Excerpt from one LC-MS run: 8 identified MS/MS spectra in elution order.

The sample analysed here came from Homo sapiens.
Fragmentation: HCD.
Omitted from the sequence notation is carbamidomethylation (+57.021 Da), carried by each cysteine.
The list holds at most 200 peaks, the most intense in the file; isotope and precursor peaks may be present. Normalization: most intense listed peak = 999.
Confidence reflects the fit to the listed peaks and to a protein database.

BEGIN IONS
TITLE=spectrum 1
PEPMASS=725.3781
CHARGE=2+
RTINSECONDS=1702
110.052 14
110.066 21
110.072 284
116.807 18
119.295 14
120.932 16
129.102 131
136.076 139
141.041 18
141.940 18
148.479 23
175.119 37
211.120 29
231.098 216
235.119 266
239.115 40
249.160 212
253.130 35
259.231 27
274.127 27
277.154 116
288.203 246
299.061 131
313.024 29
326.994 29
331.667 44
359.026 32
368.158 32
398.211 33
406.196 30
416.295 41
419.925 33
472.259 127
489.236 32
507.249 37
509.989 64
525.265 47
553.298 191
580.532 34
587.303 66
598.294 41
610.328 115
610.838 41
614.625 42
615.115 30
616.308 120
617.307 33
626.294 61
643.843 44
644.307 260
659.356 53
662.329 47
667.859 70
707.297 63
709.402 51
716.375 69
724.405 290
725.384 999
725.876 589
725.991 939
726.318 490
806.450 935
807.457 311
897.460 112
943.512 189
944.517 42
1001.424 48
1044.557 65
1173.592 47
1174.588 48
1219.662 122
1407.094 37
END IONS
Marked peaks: y2+ +PD 231.10, y5+ +PPK 553.30, y6+ +R 709.40, y7+ +P 806.45, y8+ +H 943.51, y8++ 472.26, y9+ +T 1044.56, y10+ +E 1173.59, y10++ 587.30, y11++ +L 643.84, b2+ +YL 277.15, b3+ +E 406.20, b4+ +T 507.25, b5+ +H 644.31, b7+ +PR 897.46, b10+ +PPK 1219.66, b10++ 610.33, b4-H2O+ 489.24, b5-H2O+ 626.29, a2+ 249.16, a5+ 616.31, prec-H2O++ 716.38, int. TH-CO 211.12, int. HP 235.12, int. TH 239.12, int. ETH 368.16, H immonium 110.07, Y immonium 136.08, a5+ M+1 617.31, y7+ M+1 807.46, y8+ M+1 944.52, y10+ M+1 1174.59
Best candidate: YLETHPRPPKPD
How sure: high
Calculated mass: 1448.7412 Da
Bond coverage: 8 of 11

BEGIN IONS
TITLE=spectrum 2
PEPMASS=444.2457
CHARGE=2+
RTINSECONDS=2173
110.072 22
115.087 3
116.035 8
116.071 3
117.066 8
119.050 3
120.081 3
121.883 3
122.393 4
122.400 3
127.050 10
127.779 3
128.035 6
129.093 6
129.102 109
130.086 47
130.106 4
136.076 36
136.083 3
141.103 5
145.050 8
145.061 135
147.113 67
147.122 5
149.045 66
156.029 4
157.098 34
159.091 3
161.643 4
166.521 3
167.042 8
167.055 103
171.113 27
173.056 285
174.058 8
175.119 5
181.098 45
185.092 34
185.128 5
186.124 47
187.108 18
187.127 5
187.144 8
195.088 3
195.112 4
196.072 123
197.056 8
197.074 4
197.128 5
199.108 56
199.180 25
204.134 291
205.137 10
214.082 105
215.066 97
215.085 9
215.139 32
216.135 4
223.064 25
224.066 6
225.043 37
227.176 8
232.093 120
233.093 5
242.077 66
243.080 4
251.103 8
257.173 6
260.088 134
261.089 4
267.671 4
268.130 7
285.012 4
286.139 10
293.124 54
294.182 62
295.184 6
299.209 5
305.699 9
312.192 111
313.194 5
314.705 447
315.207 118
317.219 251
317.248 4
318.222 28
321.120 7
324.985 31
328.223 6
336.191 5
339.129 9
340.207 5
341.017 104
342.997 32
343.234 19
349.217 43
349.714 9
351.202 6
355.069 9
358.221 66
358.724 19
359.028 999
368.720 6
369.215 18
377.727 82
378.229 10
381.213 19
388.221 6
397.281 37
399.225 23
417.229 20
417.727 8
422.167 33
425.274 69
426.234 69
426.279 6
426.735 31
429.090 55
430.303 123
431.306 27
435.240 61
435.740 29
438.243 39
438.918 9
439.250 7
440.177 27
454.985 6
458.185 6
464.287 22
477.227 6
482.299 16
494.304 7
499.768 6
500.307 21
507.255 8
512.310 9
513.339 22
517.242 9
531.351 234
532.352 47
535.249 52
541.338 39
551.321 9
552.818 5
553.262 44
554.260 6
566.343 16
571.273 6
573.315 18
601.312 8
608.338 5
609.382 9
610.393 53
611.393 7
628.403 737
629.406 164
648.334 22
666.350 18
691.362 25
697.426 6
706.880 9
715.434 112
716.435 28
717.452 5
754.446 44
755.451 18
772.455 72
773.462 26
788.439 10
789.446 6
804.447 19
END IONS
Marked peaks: y1+ +K 147.11, y2+ +G 204.13, y3+ +L 317.22, y4+ +I 430.30, y5+ +T 531.35, y6+ +P 628.40, y6++ 314.71, y7+ +S 715.43, y7++ 358.22, y8+ +G 772.46, b2+ +N(+0.98)G 173.06, b3+ +S 260.09, b5+ +PT 458.19, b6+ +I 571.27, y1-H2O+ 129.10, y1-NH3+ 130.09, y2-H2O+ 186.12, y2-NH3+ 187.11, y3-H2O+ 299.21, y5-H2O+ 513.34, y5-H2O++ 257.17, y6-H2O+ 610.39, y6-H2O++ 305.70, y7-H2O+ 697.43, y7-H2O++ 349.22, y8-H2O+ 754.45, y8-H2O++ 377.73, b2-NH3+ 156.03, b3-H2O+ 242.08, b4-H2O+ 339.13, b5-H2O+ 440.18, b6-H2O+ 553.26, b7-H2O+ 666.35, a2+ 145.06, a3+ 232.09, prec-H2O++ 435.24, int. SP-CO 157.10, int. LG 171.11, int. PT-H2O 181.10, int. SP 185.09, int. TI-CO 187.14, int. TI-H2O 197.13, int. PT 199.11, int. IL-CO 199.18, int. TI 215.14, int. IL 227.18, int. SPT-H2O 268.13, int. SPT 286.14, int. PTI-H2O 294.18, int. PTI 312.19, int. TIL 328.22, int. SPTI 399.23, int. PTIL 425.27, int. PTILG 482.30, y1-H2O+ M+1 130.11, b2+ M+1 174.06, y2-H2O+ M+1 187.13, y2+ M+1 205.14, b3-H2O+ M+1 243.08, b3+ M+1 261.09, int. PTI-H2O M+1 295.18, int. PTI M+1 313.19, y6++ M+1 315.21, y3+ M+1 318.22, y7-H2O++ M+1 349.71, y7++ M+1 358.72, y8-H2O++ M+1 378.23, int. PTIL M+1 426.28, y4+ M+1 431.31, prec-H2O++ M+1 435.74, y5+ M+1 532.35, b6-H2O+ M+1 554.26, y6-H2O+ M+1 611.39, y6+ M+1 629.41, y7+ M+1 716.44, y8-H2O+ M+1 755.45, y8+ M+1 773.46
Best candidate: N(+0.98)GSPTILGK
How sure: high
Calculated mass: 886.4760 Da
Bond coverage: 8 of 8

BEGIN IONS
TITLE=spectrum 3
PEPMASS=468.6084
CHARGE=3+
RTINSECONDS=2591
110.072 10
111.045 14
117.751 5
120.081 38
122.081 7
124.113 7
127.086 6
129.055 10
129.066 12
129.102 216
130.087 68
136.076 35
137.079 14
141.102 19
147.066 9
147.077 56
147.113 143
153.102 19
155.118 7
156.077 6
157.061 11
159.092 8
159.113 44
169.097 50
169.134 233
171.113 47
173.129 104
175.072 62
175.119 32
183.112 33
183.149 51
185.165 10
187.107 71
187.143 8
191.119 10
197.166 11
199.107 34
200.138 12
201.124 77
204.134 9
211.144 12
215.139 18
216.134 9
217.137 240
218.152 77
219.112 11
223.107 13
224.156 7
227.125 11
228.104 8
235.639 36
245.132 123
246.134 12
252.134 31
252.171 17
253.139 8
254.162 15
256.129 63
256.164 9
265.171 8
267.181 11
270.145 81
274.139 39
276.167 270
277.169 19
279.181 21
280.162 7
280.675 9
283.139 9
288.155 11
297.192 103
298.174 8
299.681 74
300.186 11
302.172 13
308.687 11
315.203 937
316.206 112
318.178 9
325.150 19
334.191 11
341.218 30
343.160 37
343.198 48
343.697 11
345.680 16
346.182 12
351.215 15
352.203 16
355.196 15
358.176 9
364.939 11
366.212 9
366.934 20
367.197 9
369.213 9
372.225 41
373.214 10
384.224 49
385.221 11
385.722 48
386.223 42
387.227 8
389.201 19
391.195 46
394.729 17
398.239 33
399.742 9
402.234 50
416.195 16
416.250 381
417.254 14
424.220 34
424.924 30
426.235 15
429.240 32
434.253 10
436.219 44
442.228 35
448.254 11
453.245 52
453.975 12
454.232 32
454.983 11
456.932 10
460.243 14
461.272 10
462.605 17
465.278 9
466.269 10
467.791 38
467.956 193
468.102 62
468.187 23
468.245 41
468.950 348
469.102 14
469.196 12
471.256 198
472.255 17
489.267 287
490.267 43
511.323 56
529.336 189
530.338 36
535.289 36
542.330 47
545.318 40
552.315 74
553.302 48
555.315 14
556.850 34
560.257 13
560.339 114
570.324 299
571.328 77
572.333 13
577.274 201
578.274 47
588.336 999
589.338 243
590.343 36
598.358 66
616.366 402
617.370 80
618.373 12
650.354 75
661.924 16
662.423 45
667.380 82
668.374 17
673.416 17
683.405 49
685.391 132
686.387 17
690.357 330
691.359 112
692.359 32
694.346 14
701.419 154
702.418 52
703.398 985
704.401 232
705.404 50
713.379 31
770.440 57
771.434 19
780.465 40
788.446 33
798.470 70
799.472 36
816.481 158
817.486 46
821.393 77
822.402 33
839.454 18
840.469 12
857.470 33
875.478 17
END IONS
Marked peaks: y1+ +K 147.11, y2+ +A 218.15, y4+ +TP 416.25, y5+ +L 529.34, y5++ 265.17, y6+ +S 616.37, y6++ 308.69, y7+ +S 703.40, y7++ 352.20, y8+ +L 816.48, b2+ +KS 216.13, b3+ +V 315.20, b4+ +S 402.23, b5+ +S 489.27, b6+ +V 588.34, b7+ +L 701.42, b7++ 351.22, b8+ +S 788.45, b8++ 394.73, b9+ +S 875.48, y1-H2O+ 129.10, y1-NH3+ 130.09, y2-H2O+ 200.14, y2-NH3+ 201.12, y4-H2O+ 398.24, y5-H2O+ 511.32, y5-H2O++ 256.16, y6-H2O+ 598.36, y6-H2O++ 299.68, y7-H2O+ 685.39, y7-H2O++ 343.20, y8-H2O+ 798.47, y8-H2O++ 399.74, b2-NH3+ 199.11, b3-H2O+ 297.19, b3-NH3+ 298.17, b4-H2O+ 384.22, b5-H2O+ 471.26, b6-H2O+ 570.32, b7-H2O+ 683.41, b8-H2O+ 770.44, b8-H2O++ 385.72, b9-H2O+ 857.47, b9-H2O++ 429.24, a5+ 461.27, a6+ 560.34, prec-H2O+++ 462.61, int. PA-CO 141.10, int. SS-CO 147.08, int. SS-H2O 157.06, int. SV-CO 159.11, int. PA 169.10, int. SS 175.07, int. SV 187.11, int. LT-CO 187.14, int. LT 215.14, int. TPA-H2O 252.13, int. SVS-H2O 256.13, int. TPA 270.15, int. SVS 274.14, int. LSS 288.16, int. SLT 302.17, int. SSVL 387.23, int. SSLT 389.20, int. TPA-H2O M+1 253.14, y6-H2O++ M+1 300.19, b3+ M+1 316.21, y7-H2O++ M+1 343.70, b8-H2O++ M+1 386.22, y4+ M+1 417.25, b5-H2O+ M+1 472.26, b5+ M+1 490.27, y5+ M+1 530.34, b6-H2O+ M+1 571.33, b6-H2O+ M+2 572.33, b6+ M+1 589.34, b6+ M+2 590.34, y6+ M+1 617.37, y6+ M+2 618.37, b7+ M+1 702.42, y7+ M+1 704.40, y7+ M+2 705.40, y8-H2O+ M+1 799.47, y8+ M+1 817.49
Best candidate: KSVSSVLSSLTPAK
How sure: high
Calculated mass: 1402.8031 Da
Bond coverage: 11 of 13

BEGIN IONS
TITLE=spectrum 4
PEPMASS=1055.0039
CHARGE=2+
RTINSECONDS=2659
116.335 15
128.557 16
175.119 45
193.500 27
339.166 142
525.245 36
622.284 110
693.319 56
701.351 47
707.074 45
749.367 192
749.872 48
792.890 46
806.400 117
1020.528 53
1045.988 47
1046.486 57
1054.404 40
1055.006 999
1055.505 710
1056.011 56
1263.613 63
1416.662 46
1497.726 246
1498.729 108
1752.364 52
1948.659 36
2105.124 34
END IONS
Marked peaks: y1+ +R 175.12, y6+ 622.28, y7+ +A 693.32, y8+ +L 806.40, y10+ +TI 1020.53, y12+ +NE 1263.61, y14+ +PH 1497.73, y14++ 749.37, y15++ +S 792.89, b3+ +(-17.03)-QVQ 339.17, b4+ +W 525.25, prec-H2O++ 1045.99, prec++ 1055.01, y14++ M+1 749.87, prec-H2O++ M+1 1046.49, prec++ M+1 1055.51, prec++ M+2 1056.01, y14+ M+1 1498.73
Best candidate: (-17.03)-QVQWSPHNETILASSGTDR
How sure: high
Calculated mass: 2107.9923 Da
Bond coverage: 9 of 18

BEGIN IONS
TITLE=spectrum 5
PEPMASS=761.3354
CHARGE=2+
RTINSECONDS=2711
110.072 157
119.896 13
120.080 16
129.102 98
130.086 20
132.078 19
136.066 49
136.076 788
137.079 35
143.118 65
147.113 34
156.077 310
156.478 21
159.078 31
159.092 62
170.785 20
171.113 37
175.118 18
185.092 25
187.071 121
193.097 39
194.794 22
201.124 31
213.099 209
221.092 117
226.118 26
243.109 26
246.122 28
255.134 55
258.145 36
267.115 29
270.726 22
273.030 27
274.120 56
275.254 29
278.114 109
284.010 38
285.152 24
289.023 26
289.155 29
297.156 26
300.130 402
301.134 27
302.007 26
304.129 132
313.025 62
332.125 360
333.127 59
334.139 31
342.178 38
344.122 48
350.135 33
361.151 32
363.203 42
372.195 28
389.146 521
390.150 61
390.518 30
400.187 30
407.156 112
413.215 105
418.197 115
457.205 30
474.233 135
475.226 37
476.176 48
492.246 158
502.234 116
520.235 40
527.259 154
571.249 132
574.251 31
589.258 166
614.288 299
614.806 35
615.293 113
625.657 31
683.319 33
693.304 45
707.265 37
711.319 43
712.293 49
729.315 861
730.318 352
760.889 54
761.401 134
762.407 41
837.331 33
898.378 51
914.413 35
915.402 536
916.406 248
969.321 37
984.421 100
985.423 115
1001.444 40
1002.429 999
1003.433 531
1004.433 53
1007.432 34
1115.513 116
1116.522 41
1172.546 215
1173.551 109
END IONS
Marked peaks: y1+ +H 156.08, y2+ +G 213.10, y3+ +S 300.13, y4+ +L 413.22, y5+ +N 527.26, y6+ +S 614.29, y7+ +N(+0.98) 729.32, y8+ +W 915.40, y9+ +S 1002.43, y10+ +L 1115.51, y11+ +G 1172.55, b2+ +EG 187.07, b3+ +Y 350.14, b4+ +G 407.16, y7-NH3+ 712.29, y8-NH3+ 898.38, y9-H2O+ 984.42, b3-H2O+ 332.13, b4-H2O+ 389.15, b5-H2O+ 502.23, b6-H2O+ 589.26, a2+ 159.08, int. GL-CO 143.12, int. GL 171.11, int. GY-CO 193.10, int. LS 201.12, int. GY 221.09, int. SW-CO 246.12, int. GLS 258.15, int. SW 274.12, int. GYG 278.11, int. SWN(+0.98)S 476.18, H immonium 110.07, Y immonium 136.08, W immonium 159.09, Y immonium M+1 137.08, y3+ M+1 301.13, b3-H2O+ M+1 333.13, b4-H2O+ M+1 390.15, y6+ M+1 615.29, y7+ M+1 730.32, y8+ M+1 916.41, y9-H2O+ M+1 985.42, y9+ M+1 1003.43, y9+ M+2 1004.43, y10+ M+1 1116.52, y11+ M+1 1173.55
Best candidate: EGYGLSWN(+0.98)SNLSGH
How sure: high
Calculated mass: 1520.6532 Da
Bond coverage: 12 of 13

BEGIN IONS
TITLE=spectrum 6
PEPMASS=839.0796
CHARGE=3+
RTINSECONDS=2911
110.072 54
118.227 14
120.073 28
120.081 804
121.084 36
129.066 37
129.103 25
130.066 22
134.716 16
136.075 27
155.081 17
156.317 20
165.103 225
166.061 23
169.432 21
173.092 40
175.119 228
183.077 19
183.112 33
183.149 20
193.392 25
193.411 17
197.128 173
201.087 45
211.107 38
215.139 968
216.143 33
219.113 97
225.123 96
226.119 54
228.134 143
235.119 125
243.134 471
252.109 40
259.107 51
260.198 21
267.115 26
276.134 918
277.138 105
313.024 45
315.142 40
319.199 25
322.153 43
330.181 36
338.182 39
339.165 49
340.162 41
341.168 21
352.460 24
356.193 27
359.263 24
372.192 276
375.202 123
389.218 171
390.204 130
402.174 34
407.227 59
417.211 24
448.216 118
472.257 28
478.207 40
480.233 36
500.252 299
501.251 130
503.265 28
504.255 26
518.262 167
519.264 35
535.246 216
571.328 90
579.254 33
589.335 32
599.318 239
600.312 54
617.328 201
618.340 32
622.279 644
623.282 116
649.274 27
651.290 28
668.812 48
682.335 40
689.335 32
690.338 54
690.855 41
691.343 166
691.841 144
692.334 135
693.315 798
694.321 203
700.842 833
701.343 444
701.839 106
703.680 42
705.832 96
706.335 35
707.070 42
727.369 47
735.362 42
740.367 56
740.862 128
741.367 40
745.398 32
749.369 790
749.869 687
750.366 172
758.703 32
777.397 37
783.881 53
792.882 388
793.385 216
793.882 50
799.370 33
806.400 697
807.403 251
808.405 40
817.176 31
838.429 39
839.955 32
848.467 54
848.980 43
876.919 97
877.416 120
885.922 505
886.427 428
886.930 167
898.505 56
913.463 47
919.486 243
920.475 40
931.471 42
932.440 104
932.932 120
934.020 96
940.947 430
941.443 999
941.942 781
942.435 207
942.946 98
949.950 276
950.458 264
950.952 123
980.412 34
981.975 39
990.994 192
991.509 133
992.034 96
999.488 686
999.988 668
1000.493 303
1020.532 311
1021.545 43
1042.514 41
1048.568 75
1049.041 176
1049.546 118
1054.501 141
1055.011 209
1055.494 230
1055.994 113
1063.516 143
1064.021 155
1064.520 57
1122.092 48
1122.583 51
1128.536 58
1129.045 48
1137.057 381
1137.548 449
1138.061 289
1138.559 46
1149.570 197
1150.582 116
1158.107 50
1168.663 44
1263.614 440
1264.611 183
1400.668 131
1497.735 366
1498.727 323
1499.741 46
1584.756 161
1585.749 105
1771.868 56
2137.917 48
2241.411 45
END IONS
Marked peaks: y1+ +R 175.12, y4+ +GTD 448.22, y5+ +S 535.25, y6+ +S 622.28, y7+ +A 693.32, y8+ +L 806.40, y9+ +I 919.49, y10+ +T 1020.53, y11+ +E 1149.57, y12+ +N 1263.61, y13+ +H 1400.67, y13++ 700.84, y14+ +P 1497.74, y14++ 749.37, y15+ +S 1584.76, y15++ 792.88, y16++ +W 885.92, y17++ +Q 949.95, y18++ +V 999.49, y19++ +Q 1063.52, y20++ +F 1137.06, b2+ +EI 243.13, b3+ +F 390.20, b4+ +Q 518.26, b5+ +V 617.33, b7+ +QW 931.47, b17++ 990.99, y13-NH3++ 692.33, y14-H2O++ 740.37, y14-NH3++ 740.86, y15-H2O++ 783.88, y16-H2O++ 876.92, y16-NH3++ 877.42, y17-H2O++ 940.95, y17-NH3++ 941.44, y19-NH3++ 1055.01, y20-NH3++ 1128.54, b2-H2O+ 225.12, b3-H2O+ 372.19, b4-H2O+ 500.25, b5-H2O+ 599.32, b6-H2O+ 727.37, b7-H2O+ 913.46, b19-NH3++ 1054.50, a2+ 215.14, a5+ 589.34, int. QV 228.13, int. PH 235.12, int. HN 252.11, int. FQ 276.13, int. QW 315.14, int. SPH 322.15, int. QVQ 356.19, int. FQV 375.20, int. IFQ 389.22, int. QWS 402.17, int. PHNE 478.21, int. FQVQ 503.27, int. PHNET 579.25, H immonium 110.07, F immonium 120.08, F immonium M+1 121.08, a2+ M+1 216.14, int. FQ M+1 277.14, b4-H2O+ M+1 501.25, b4+ M+1 519.26, y6+ M+1 623.28, y7+ M+1 694.32, y13++ M+1 701.34, y13++ M+2 701.84, y14-NH3++ M+1 741.37, y14++ M+1 749.87, y14++ M+2 750.37, y15++ M+1 793.39, y15++ M+2 793.88, y8+ M+1 807.40, y8+ M+2 808.41, y16++ M+1 886.43, y16++ M+2 886.93, y17-NH3++ M+1 941.94, y17-NH3++ M+2 942.44, y17++ M+1 950.46, y17++ M+2 950.95, y18++ M+1 999.99, y18++ M+2 1000.49, y19++ M+1 1064.02, y19++ M+2 1064.52, y20-NH3++ M+1 1129.05, y11+ M+1 1150.58, y12+ M+1 1264.61, y14+ M+1 1498.73, y14+ M+2 1499.74, y15+ M+1 1585.75
Best candidate: EIFQVQWSPHNETILASSGTDR
How sure: high
Calculated mass: 2514.2139 Da
Bond coverage: 18 of 21

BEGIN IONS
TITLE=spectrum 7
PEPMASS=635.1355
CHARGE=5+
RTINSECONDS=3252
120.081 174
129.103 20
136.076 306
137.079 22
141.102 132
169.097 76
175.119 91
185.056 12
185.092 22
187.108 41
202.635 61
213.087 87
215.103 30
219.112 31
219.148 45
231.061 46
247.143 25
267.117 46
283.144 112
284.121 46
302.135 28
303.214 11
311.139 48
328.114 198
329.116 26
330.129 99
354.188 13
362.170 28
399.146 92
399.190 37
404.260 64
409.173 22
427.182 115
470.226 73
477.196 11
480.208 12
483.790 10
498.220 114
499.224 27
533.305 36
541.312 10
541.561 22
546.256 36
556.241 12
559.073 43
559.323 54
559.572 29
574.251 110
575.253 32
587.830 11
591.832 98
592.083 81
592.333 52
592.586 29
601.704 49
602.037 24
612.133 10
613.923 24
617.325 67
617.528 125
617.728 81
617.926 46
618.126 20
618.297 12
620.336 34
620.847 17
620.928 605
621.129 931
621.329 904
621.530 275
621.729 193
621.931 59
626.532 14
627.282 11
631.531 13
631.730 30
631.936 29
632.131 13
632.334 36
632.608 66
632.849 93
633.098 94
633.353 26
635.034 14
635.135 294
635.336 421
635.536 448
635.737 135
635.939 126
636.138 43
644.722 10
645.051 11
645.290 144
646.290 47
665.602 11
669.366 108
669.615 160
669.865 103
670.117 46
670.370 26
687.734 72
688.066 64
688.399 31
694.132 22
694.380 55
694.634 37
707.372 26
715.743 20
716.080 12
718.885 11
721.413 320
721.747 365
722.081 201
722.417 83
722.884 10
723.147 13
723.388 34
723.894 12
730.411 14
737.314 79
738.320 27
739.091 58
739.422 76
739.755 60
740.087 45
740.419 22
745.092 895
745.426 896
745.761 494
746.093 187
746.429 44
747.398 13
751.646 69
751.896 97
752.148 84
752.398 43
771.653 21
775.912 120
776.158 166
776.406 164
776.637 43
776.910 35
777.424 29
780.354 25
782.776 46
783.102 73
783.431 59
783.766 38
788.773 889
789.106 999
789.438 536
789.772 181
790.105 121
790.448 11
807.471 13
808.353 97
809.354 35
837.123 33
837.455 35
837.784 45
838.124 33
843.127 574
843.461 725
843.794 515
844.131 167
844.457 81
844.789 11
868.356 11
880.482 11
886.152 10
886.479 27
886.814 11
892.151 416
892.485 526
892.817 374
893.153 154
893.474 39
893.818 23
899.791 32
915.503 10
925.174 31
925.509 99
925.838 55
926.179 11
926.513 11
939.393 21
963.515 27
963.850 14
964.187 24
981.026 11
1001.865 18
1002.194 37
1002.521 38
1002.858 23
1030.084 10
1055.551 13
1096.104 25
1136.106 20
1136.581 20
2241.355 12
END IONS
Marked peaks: y1+ +R 175.12, y2+ +K 303.21, y3+ +T 404.26, y3++ 202.64, y4+ +E 533.31, y5+ +S 620.34, y6+ +S 707.37, y6++ 354.19, y15+++ 601.70, y16+++ +E 644.72, y17+++ +E 687.73, y18+++ +T 721.41, y19+++ +A 745.09, y20+++ +M 788.77, y21+++ +Y 843.13, y22+++ +F 892.15, y23+++ +V 925.17, y24+++ +D 963.52, y25+++ +D 1001.87, y26^5 +P 620.93, b2+ +AP 169.10, b3+ +D 284.12, b5+ +DV 498.22, b6+ +F 645.29, b7+ +Y 808.35, b8+ +M 939.39, b5-H2O+ 480.21, b6-H2O+ 627.28, a2+ 141.10, a5+ 470.23, a7+ 780.35, prec-H2O^5 631.53, prec-NH3^5 631.73, prec^5 635.14, int. PD-CO 185.09, int. DV-CO 187.11, int. PD 213.09, int. DV 215.10, int. VF-CO 219.15, int. DD 231.06, int. VF 247.14, int. FY-CO 283.14, int. ATE 302.14, int. FY 311.14, int. PDD 328.11, int. DDV 330.13, int. DVF 362.17, int. PDDV 427.18, int. DDVF 477.20, int. PDDVF 574.25, int. PDDVFY 737.31, F immonium 120.08, Y immonium 136.08, Y immonium M+1 137.08, int. PDD M+1 329.12, b5+ M+1 499.22, int. PDDVF M+1 575.25, y15+++ M+1 602.04, y26^5 M+1 621.13, y26^5 M+2 621.33, y26^5 M+3 621.53, prec-NH3^5 M+1 631.94, prec-NH3^5 M+2 632.13, prec-NH3^5 M+3 632.33, prec^5 M+1 635.34, prec^5 M+2 635.54, prec^5 M+3 635.74, y16+++ M+1 645.05, b6+ M+1 646.29, y17+++ M+1 688.07, y17+++ M+2 688.40, y18+++ M+1 721.75, y18+++ M+2 722.08, y18+++ M+3 722.42, int. PDDVFY M+1 738.32, y19+++ M+1 745.43, y19+++ M+2 745.76, y19+++ M+3 746.09, y20+++ M+1 789.11, y20+++ M+2 789.44, y20+++ M+3 789.77, b7+ M+1 809.35, y21+++ M+1 843.46, y21+++ M+2 843.79, y21+++ M+3 844.13, y22+++ M+1 892.49, y22+++ M+2 892.82, y22+++ M+3 893.15, y23+++ M+1 925.51, y23+++ M+2 925.84, y23+++ M+3 926.18, y24+++ M+1 963.85, y24+++ M+2 964.19, y25+++ M+1 1002.19, y25+++ M+2 1002.52, y25+++ M+3 1002.86
Best candidate: APDDVFYMATEETRKIRKLLSSSETKR
How sure: high
Calculated mass: 3170.6394 Da
Bond coverage: 18 of 26

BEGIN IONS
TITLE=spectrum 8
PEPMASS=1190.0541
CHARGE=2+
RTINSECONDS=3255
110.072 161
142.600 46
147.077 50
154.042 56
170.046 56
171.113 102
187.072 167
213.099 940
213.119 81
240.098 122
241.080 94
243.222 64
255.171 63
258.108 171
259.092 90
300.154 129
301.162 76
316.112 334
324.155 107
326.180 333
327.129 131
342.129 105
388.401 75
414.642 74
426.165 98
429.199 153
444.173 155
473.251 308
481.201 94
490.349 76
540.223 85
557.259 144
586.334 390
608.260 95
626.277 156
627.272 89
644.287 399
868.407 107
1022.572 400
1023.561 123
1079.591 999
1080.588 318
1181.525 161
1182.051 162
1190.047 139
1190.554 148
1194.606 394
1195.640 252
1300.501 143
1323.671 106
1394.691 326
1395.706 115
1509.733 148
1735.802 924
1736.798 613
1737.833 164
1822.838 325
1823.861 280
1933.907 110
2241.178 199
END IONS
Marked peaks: y2+ +HG 213.10, y3+ +I 326.18, y4+ +F 473.25, y5+ +L 586.33, y9+ 1022.57, y10+ +G 1079.59, y11+ +D 1194.61, y12+ +E 1323.67, y13+ +A 1394.69, y14+ +D 1509.73, y16+ +PE 1735.80, y16++ 868.41, y17+ +S 1822.84, b2+ +IG 171.11, b3+ +E 300.15, b4+ +E 429.20, b5+ +Q 557.26, b6+ +S 644.29, b12+ 1300.50, y18-NH3+ 1933.91, b5-NH3+ 540.22, b6-H2O+ 626.28, b6-NH3+ 627.27, prec-NH3++ 1181.53, prec++ 1190.05, int. GE 187.07, int. EQ-H2O 240.10, int. EE-H2O 241.08, int. EQ 258.11, int. EE 259.09, int. GEE 316.11, int. PPE 324.16, int. PED 342.13, int. GEEQ 444.17, H immonium 110.07, y10+ M+1 1080.59, prec++ M+1 1190.55, y13+ M+1 1395.71, y16+ M+1 1736.80
Best candidate: IGEEQSPEDAEDGPPELLFIHG
How sure: high
Calculated mass: 2378.0914 Da
Bond coverage: 15 of 21